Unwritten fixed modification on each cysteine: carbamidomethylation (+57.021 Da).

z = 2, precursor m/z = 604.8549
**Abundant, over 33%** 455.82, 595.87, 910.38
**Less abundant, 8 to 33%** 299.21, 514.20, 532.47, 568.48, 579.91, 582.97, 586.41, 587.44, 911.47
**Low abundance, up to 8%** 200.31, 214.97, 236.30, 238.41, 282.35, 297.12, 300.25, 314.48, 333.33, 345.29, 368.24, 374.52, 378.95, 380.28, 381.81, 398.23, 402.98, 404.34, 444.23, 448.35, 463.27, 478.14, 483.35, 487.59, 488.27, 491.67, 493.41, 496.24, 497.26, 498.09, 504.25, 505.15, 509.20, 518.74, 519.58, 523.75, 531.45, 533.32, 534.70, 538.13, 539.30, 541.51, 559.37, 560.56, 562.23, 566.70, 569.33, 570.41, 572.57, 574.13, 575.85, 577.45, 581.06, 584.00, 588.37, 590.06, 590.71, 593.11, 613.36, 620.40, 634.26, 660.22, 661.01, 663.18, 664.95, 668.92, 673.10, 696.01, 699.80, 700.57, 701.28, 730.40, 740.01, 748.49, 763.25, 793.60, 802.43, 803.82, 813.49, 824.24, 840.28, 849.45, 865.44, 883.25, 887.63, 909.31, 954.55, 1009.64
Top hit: QAVPISVPTYK(+6.02)
Probability correct: 0.95
Other candidates: none
Modified residues: a heavy SILAC label on K11
Chemical formula: C50[13C]6H91N13O16
Calculated mass: 1207.6908 Da
Mass error: +3.7 ppm
From protein: Sorting nexin-27 (Snx27, Q3UHD6)
Location: 159-169
Taxon: Mus musculus
Precursor neutral mass: 1207.695 Da
Stretches of unproven order: Q1-V3, P4-I5, S6-V7, P8-K11
Assignments: 595.87 (p-H2O 2+), 910.38 (y(8)), 455.82 (y(8) 2+), 299.21 (b(3)), 514.20 (y(4)), 911.47 (y(8) isotope), 509.20 (b(5))

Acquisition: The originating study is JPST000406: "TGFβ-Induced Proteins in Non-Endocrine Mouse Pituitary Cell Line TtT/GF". Sample source (organism): Mus musculus. Recorded for this sample: strain: TtT/GF; material: cultured cells; silac mix: vehicle (light) and SB431542 TGFβ receptor I inhibitor (heavy); fraction: fraction 21. The sample was digested using trypsin. Data were collected on LTQ Orbitrap. The fragment scans are low resolution (about ±0.5 m/z).